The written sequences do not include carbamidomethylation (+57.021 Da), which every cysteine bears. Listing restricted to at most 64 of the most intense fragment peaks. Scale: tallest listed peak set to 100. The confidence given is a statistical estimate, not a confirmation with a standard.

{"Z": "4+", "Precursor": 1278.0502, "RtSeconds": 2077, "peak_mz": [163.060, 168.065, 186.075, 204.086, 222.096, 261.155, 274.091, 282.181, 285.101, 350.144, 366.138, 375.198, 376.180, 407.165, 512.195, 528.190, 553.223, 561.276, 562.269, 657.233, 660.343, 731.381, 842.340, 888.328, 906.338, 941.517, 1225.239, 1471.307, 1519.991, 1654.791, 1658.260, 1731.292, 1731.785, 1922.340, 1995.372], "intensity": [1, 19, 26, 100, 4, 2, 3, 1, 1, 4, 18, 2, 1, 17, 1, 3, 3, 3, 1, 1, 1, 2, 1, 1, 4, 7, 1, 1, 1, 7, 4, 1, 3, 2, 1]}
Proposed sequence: unassigned
Precursor neutral mass: 5108.172 Da

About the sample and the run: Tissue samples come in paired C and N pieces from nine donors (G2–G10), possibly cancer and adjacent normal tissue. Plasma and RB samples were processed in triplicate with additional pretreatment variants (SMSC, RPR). Cleaved with trypsin. The data were collected using HCD fragmentation.